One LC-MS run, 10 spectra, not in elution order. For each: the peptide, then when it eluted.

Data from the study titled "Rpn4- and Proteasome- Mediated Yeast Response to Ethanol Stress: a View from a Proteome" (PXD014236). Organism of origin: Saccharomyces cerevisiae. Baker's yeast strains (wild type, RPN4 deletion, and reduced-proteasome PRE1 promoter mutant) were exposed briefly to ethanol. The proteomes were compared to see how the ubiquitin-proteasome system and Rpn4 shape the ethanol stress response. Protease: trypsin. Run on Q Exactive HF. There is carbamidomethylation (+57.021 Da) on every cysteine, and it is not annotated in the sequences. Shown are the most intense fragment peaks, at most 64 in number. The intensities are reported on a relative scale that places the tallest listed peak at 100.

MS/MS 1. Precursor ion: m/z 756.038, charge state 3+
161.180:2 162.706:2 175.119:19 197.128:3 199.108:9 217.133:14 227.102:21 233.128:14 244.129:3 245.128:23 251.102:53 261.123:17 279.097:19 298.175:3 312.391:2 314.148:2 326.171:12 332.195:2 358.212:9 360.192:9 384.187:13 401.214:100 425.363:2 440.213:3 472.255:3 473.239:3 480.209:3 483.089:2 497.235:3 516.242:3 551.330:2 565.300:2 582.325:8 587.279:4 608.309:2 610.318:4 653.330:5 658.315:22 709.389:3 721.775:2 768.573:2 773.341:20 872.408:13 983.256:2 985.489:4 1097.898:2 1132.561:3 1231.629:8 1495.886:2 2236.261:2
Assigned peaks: 401.21 is y3; 251.10 is a2; 245.13 is internal-FP; 658.32 is y6; 227.10 is internal-PE; 773.34 is y7; 175.12 is y1; 279.10 is b2; 217.13 is internal-FP-28; 872.41 is y8; 384.19 is y3-17; 326.17 is internal-PEV; 199.11 is internal-PE-28; 1231.63 is y11; 985.49 is y9; 610.32 is internal-PEVNGI; 587.28 is y5; 473.24 is internal-FPEV; 440.21 is internal-PEVN; 497.24 is internal-PEVNG; 1132.56 is y10; 516.24 is y4
Putative peptide: DYFPEVNGIVFLVDAADPER
ID confidence: confident, 99%
Elution time: 122.5 minutes

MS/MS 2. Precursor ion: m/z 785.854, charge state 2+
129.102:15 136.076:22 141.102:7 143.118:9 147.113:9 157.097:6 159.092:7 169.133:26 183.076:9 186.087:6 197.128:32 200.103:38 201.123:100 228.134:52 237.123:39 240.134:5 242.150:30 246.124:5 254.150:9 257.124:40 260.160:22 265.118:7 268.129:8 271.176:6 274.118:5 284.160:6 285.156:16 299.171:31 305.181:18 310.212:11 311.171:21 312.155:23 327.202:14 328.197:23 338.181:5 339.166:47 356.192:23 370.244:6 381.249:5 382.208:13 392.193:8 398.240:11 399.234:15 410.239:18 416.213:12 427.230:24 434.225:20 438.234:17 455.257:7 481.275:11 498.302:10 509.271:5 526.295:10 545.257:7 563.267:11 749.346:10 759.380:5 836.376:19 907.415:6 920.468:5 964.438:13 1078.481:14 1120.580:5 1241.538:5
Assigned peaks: 201.12 is a2; 312.16 is b3-18; 136.08 is imm. Y; 434.23 is y4; 836.38 is y7; 305.18 is y3; 129.10 is y1-18; 1078.48 is y10; 964.44 is y9; 416.21 is y4-18; 563.27 is y5; 749.35 is y6; 147.11 is y1; 545.26 is y5-18; 159.09 is imm. W; 907.42 is y8; 1241.54 is y11
Putative peptide: DITYNGASWEEGTK
ID confidence: confident, 99%
Elution time: 59.8 minutes

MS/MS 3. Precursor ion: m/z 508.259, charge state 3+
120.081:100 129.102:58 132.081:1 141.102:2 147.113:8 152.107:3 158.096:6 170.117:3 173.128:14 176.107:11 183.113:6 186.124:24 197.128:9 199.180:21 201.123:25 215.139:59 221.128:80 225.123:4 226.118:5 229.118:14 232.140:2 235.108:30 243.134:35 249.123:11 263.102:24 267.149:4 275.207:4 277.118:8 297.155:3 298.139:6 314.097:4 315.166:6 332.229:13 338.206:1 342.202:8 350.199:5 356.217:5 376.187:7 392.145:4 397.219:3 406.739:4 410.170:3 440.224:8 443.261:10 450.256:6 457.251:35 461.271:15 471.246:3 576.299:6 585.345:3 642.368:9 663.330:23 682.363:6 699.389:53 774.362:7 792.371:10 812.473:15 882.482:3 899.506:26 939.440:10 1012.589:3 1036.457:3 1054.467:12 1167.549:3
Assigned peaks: 120.08 is imm. F; 215.14 is a2; 129.10 is y1-18; 243.13 is b2; 663.33 is y6; 461.27 is y4; 332.23 is y3; 1054.47 is y9; 792.37 is y7; 443.26 is y4-18; 939.44 is y8; 147.11 is y1; 342.20 is internal-LLD; 376.19 is internal-LDF; 774.36 is y7-18; 576.30 is y5; 315.17 is internal-EGK; 356.22 is b3; 392.15 is internal-DFE; 275.21 is y2; 225.12 is b2-18; 297.16 is internal-EGK-18; 1036.46 is y9-18; 1167.55 is y10; 471.25 is internal-ELLD; 338.21 is b3-18
Putative peptide: LELLDFESDEGKK
ID confidence: confident, 99%
Elution time: 65.9 minutes

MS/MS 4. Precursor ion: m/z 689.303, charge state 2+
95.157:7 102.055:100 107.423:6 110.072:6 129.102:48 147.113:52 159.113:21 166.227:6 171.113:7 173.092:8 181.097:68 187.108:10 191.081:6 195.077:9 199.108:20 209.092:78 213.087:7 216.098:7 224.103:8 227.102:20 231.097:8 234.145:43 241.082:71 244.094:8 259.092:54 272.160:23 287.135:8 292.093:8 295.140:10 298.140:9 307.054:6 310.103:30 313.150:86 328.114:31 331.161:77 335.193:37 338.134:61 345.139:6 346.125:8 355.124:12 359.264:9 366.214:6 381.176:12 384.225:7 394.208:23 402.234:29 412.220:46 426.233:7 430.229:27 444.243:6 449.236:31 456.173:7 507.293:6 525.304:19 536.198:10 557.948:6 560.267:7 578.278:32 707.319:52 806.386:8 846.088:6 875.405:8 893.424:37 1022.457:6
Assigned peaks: 102.06 is a1; 209.09 is b2-18; 338.13 is b3-18; 707.32 is y6; 147.11 is y1; 129.10 is y1-18; 234.15 is y2; 335.19 is y3; 893.42 is y8; 578.28 is y5; 449.24 is y4; 328.11 is internal-EES-18; 227.10 is b2; 199.11 is a2; 346.13 is internal-EES; 806.39 is y7; 875.41 is y8-18; 560.27 is y5-18; 345.14 is internal-ENT; 1022.46 is y9
Putative peptide: EPEESVEENTSK
ID confidence: confident, 99%
Elution time: 24.8 minutes

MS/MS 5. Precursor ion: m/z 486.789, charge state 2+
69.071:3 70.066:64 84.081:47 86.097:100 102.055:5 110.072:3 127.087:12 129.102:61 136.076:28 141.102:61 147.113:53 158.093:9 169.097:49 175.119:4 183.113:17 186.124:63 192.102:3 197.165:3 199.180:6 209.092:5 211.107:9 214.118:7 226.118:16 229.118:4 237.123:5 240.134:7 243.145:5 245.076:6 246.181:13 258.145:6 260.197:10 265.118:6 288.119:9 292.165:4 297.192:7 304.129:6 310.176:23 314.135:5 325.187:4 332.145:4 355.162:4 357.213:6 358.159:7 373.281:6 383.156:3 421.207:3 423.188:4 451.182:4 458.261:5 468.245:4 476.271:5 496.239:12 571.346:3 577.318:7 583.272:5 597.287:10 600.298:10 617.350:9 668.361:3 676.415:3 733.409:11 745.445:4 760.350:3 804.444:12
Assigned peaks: 86.10 is imm. L/I; 129.10 is y1-18; 147.11 is y1; 84.08 is imm. K-17; 600.30 is b5; 260.20 is y2; 617.35 is y5; 211.11 is b2-17; 358.16 is internal-EDI; 373.28 is y3; 583.27 is b5-17; 102.06 is imm. E; 745.45 is y6; 468.25 is b4-17
Putative peptide: LNKEDIIK
ID confidence: confident, 98%
Elution time: 30.7 minutes

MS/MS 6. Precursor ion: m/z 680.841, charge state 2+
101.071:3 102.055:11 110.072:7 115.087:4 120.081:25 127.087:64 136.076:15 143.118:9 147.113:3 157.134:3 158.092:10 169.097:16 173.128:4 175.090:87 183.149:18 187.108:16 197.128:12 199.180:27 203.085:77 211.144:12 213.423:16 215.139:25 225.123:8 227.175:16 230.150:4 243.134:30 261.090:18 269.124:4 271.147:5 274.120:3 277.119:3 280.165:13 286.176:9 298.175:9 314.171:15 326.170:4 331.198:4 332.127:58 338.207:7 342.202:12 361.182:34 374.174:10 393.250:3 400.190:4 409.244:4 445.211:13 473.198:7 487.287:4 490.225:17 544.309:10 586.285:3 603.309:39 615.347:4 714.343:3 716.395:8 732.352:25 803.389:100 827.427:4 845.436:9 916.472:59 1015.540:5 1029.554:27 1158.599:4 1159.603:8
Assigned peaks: 803.39 is y7; 175.09 is a2; 203.09 is b2; 916.47 is y8; 332.13 is b3; 603.31 is y5; 361.18 is y3; 243.13 is internal-EL; 199.18 is internal-LI-28; 1029.55 is y9; 732.35 is y6; 215.14 is internal-EL-28; 261.09 is internal-ME; 490.23 is y4; 227.18 is internal-LI; 314.17 is internal-IAE; 445.21 is b4; 102.06 is imm. E; 374.17 is internal-MEL; 158.09 is y1-17; 225.12 is internal-EL-18; 473.20 is y4-17; 1158.60 is y10; 586.29 is y5-17; 714.34 is y6-18
Putative peptide: AMELIAELEGER
ID confidence: confident, 99%
Elution time: 83.0 minutes

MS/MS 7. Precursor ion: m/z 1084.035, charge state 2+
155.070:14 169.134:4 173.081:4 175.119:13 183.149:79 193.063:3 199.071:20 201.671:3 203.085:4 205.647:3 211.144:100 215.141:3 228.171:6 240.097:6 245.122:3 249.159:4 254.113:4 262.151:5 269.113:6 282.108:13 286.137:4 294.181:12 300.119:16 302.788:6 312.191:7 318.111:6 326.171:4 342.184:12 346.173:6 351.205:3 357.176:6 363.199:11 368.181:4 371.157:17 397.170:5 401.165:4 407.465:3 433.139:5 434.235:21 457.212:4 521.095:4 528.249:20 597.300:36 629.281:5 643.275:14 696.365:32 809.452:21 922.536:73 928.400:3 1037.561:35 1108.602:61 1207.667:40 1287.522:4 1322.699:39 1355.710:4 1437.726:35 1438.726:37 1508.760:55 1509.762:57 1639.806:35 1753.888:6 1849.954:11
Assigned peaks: 211.14 is internal-PL; 183.15 is internal-PL-28; 922.54 is y8; 1108.60 is y10; 1509.76 is y14 M+1; 1508.76 is y14; 1207.67 is y11; 1322.70 is y12; 1438.73 is y13 M+1; 597.30 is y5; 1639.81 is y15; 1037.56 is y9; 1437.73 is y13; 696.37 is y6; 809.45 is y7; 434.24 is y4; 528.25 is internal-PLMAD; 199.07 is b2-18; 300.12 is b3-18; 643.28 is internal-PLMADD; 175.12 is y1; 342.18 is internal-PLM; 294.18 is internal-TPL-18; 1849.95 is y17; 363.20 is y3; 312.19 is internal-TPL; 318.11 is internal-MAD; 346.17 is y3-17; 433.14 is internal-MADD; 262.15 is y2; 397.17 is b4-18; 401.17 is internal-ADDV; 203.09 is internal-MA; 245.12 is y2-17
Putative peptide: DTTPLMADDVADLIVYATSR
ID confidence: confident, 99%
Elution time: 122.9 minutes

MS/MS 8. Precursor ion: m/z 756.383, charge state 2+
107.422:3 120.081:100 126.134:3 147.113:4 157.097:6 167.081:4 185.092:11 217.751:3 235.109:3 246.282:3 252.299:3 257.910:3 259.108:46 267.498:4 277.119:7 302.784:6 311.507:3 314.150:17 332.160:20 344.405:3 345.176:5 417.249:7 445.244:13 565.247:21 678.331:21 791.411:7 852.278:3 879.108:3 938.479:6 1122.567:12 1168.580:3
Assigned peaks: 120.08 is imm. F; 259.11 is b2-18; 678.33 is y6; 565.25 is y5; 332.16 is internal-PSF; 314.15 is internal-PSF-18; 445.24 is internal-FLPS; 1122.57 is y10; 185.09 is internal-PS; 277.12 is b2; 791.41 is y7; 938.48 is y8; 157.10 is internal-PS-28; 345.18 is y3-18; 167.08 is internal-PS-18; 147.11 is y1; 235.11 is internal-SF
Putative peptide: [+42.0106]-SFLPSFILSDESK
ID confidence: confident, 99%
Elution time: 122.3 minutes

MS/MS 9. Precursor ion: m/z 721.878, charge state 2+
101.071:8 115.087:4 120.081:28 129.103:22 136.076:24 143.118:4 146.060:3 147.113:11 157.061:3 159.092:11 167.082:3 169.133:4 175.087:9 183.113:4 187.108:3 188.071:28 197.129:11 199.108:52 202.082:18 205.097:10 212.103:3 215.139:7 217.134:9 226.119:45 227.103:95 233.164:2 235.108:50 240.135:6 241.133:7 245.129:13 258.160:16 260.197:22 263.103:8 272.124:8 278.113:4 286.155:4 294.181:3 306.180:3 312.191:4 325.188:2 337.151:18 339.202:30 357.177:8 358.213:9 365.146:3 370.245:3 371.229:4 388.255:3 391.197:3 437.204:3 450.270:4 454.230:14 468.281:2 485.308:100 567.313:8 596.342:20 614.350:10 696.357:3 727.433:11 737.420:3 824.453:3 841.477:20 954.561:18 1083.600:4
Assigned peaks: 485.31 is y4; 235.11 is a2; 339.20 is internal-PQL; 120.08 is imm. F; 129.10 is y1-18; 260.20 is y2; 841.48 is y7; 596.34 is y5-18; 954.56 is y8; 454.23 is internal-PEIN; 147.11 is y1; 727.43 is y6; 614.35 is y5; 567.31 is internal-PEINI; 101.07 is imm. Q; 357.18 is internal-EIN; 263.10 is b2; 371.23 is y3-17; 1083.60 is y9; 370.25 is y3-18; 696.36 is internal-PEINIE; 824.45 is y7-17; 388.26 is y3; 468.28 is y4-17
Putative peptide: DFPEINIEPQLK
ID confidence: confident, 99%
Elution time: 87.4 minutes

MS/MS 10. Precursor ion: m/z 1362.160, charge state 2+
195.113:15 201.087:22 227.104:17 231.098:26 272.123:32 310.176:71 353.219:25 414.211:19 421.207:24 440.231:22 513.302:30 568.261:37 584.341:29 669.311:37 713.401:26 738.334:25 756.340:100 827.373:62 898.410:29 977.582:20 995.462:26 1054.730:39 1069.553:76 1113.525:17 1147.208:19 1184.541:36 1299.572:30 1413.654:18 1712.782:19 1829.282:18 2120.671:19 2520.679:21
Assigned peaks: 756.34 is y6; 310.18 is y2; 827.37 is y7; 669.31 is y5; 568.26 is y4; 1184.54 is y11; 272.12 is internal-EAA; 1299.57 is y12; 513.30 is b5; 584.34 is b6; 898.41 is y8; 231.10 is internal-TE; 353.22 is b3-18; 738.33 is y6-18; 421.21 is y3-18; 201.09 is internal-EA; 414.21 is internal-INW; 1712.78 is y15
Putative peptide: KLEAAAQDAINWLDASQAASTEEYK
ID confidence: confident, 99%
Elution time: 86.2 minutes